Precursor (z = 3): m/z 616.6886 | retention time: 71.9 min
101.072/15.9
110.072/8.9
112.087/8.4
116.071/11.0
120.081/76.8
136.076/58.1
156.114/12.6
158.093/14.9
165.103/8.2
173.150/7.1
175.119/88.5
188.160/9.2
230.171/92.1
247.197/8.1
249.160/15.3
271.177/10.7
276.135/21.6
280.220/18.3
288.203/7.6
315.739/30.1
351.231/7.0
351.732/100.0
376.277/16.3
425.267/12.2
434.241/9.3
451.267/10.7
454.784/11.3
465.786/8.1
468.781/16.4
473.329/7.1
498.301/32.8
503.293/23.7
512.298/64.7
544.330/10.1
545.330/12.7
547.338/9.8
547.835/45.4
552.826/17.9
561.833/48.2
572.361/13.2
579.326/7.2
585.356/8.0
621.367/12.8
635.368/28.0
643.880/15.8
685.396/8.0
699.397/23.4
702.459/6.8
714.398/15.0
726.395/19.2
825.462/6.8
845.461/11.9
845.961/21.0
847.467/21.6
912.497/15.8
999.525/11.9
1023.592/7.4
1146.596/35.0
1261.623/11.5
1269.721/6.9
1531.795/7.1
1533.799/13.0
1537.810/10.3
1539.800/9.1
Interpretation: [TMT6plex]-K[TMT6plex]DFSSVFQYLR
Estimated probability: 99%
Other contenders: n/a
Mods: a TMT 6/10/11-plex tag on the N-terminus and a TMT 6/10/11-plex tag on K1 | Explained intensity: 66% | Cleavages seen: 10 of 10 | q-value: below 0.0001 | Species: Mus musculus | Precursor neutral mass: 1847.044 Da | Residues the ladder does not order: none
Annotated peaks: 101.072 = imm. Q, 112.087 = imm. R-NH3, 120.081 = imm. F, 136.076 = imm. Y, 158.093 = y1-NH3, 175.119 = y1, 230.171 = cleaved tag, 271.177 = y2-NH3, 276.135 = internal FQ, 288.203 = y2, 351.732 = b2++, 425.267 = b3++, 434.241 = y3-NH3, 451.267 = y3, 468.781 = b4++, 503.293 = b5-H2O++, 512.298 = b5++, 552.826 = b6-H2O++, 561.833 = b6++, 579.326 = y4, 635.368 = b7++, 699.397 = b8++, 702.459 = b2, 726.395 = y5, 825.462 = y6, 912.497 = y7, 999.525 = y8, 1023.592 = b5, 1146.596 = y9, 1261.623 = y10, 1269.721 = b7

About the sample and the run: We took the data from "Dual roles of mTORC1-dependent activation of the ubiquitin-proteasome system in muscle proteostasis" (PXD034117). The biological material was derived from Mus musculus. Sample conditions: material: skeletal muscle. The digest was prepared with trypsin. For these measurements the instrument was Q Exactive HF.